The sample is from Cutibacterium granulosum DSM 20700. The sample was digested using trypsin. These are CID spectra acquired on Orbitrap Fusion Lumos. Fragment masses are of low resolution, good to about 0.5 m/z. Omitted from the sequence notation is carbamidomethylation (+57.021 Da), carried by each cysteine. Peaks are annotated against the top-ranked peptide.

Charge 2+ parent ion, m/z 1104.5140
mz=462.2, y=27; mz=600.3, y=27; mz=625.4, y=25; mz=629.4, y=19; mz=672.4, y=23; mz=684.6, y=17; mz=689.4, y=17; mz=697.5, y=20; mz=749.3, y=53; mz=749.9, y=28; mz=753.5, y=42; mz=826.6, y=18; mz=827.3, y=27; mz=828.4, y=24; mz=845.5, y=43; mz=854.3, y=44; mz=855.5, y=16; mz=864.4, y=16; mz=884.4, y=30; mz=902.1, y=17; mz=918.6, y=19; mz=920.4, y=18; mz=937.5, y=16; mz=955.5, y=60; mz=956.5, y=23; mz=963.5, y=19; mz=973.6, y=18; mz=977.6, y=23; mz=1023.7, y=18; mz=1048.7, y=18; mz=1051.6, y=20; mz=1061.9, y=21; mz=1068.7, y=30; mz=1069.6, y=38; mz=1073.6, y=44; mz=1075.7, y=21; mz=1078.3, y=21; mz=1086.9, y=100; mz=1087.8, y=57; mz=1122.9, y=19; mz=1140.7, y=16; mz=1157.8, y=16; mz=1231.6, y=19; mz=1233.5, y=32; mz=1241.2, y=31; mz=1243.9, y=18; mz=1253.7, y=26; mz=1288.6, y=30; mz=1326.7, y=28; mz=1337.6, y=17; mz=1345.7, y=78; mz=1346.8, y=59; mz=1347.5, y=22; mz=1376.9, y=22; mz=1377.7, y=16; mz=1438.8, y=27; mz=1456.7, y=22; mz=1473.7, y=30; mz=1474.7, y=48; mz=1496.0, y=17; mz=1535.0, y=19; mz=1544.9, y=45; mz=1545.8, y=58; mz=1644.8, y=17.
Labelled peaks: 462.2 = y4 | 625.4 = y5 +Y | 753.5 = y7 +GA | 854.3 = y8 +T | 955.5 = y9 +T | 1068.7 = y10 +L | 1231.6 = y11 +Y | 1288.6 = y12 +G | 1345.7 = y13 +G | 1473.7 = y15 +GA | 1544.9 = y16 +A | 920.4 = b10 | 977.6 = b11 +G | 1140.7 = b12 +Y | 1253.7 = b13 +L | 937.5 = y9-H2O | 1051.6 = y10-NH3 | 1456.7 = y15-NH3 | 845.5 = b9-H2O | 1337.6 = b14-NH3 | 1438.8 = b15-NH3 | 956.5 = y9 isotope | 1346.8 = y13 isotope
Peptide call: TTSFQVAGAGGYLTTGAYDDGR, probability 99%
Mods: none; Formula: C95H142N26O35; Monoisotopic mass: 2207.0131 Da; Matched intensity: 40%; Bonds covered: 11 of 21; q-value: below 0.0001; Protein: Vitamin B12-dependent ribonucleotide reductase (H641_01046, U1FF72); Location: 731-752; Measured neutral mass: 2207.013 Da; Residues the ladder does not order: T1-V6, G8-A9, G16-A17, D19-R22